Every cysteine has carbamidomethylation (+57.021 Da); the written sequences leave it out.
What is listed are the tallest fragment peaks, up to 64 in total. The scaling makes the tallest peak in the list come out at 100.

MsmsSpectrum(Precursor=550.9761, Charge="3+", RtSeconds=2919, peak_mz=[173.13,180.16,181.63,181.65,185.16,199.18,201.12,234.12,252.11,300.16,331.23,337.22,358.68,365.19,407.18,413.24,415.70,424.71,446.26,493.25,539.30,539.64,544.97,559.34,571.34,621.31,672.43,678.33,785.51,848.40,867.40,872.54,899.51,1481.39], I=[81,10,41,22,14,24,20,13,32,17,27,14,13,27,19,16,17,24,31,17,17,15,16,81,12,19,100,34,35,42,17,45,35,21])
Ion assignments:
y3 +ALK: 331.23
y4 +D: 446.26
y5 +L: 559.34
y6 +L: 672.43
y7 +L: 785.51
y8 +S: 872.54
b2 +NH: 252.11
b3 +I: 365.19
b4 +Q: 493.25
b5 +Q: 621.31
b6 +G: 678.33
b8-18: 848.40
b8-18^2: 424.71
prec-18^3: 544.97
int. SL-28: 173.13
int. SL: 201.12
int. LDA: 300.16
int. LLDA: 413.24
Rank 1: NHIQQGTSLLLDALK [firm, 99%]
PTMs: none
Theoretical neutral mass: 1649.9101 Da
Matched intensity: 69%
Cleavages seen: 11 of 14
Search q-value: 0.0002
Peptide ends: one end was not made by the enzyme

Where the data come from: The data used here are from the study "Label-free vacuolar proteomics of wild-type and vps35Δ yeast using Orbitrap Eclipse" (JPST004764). Organism: Saccharomyces cerevisiae. Experimental condition: strain: BY4741; material: isolated vacuoles; genotype: wild type; time: stationary phase. enzyme=trypsin. MS instrument: Orbitrap Eclipse | fragmentation: HCD.